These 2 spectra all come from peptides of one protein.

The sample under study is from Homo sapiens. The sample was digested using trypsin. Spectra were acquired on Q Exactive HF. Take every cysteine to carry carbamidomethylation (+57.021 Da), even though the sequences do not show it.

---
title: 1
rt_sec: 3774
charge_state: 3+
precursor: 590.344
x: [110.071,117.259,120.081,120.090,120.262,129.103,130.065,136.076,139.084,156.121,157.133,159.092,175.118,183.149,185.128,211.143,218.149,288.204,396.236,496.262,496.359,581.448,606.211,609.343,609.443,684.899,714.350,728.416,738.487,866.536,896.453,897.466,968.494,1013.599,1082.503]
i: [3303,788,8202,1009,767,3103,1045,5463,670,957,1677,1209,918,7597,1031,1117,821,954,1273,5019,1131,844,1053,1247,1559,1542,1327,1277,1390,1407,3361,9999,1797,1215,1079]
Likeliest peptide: RILLLEQFFLPHSR
Conf.: secure, 99%
Assignments:
  175.118 y1
  496.262 y4
  609.343 y5
  496.359 b4
  609.443 b5
  738.487 b6
  866.536 b7
  1013.599 b8
  581.448 a5
  110.071 H immonium
  120.081 F immonium

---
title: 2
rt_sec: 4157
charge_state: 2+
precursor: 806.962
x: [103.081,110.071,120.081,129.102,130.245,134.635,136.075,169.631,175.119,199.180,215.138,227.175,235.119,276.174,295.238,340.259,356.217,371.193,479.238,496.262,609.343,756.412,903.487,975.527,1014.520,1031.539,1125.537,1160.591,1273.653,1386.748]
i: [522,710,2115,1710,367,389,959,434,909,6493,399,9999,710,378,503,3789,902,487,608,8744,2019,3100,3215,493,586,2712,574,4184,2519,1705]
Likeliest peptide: ILLLEQFFLPHSR
Conf.: secure, 99%
Assignments:
  175.119 y1
  496.262 y4
  609.343 y5
  756.412 y6
  903.487 y7
  1031.539 y8
  1160.591 y9
  1273.653 y10
  1386.748 y11
  227.175 b2
  340.259 b3
  479.238 y4-NH3
  1014.520 y8-NH3
  199.180 a2
  235.119 internal PH
  356.217 internal LLE
  371.193 internal LEQ
  110.071 H immonium
  120.081 F immonium

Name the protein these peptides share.
Peroxisomal sarcosine oxidase (PIPOX, Q9P0Z9).

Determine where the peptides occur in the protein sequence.
RILLLEQFFLPHSR (32-45), ILLLEQFFLPHSR (33-45).

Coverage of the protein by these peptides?
A total of 14 of 390 residues (4%).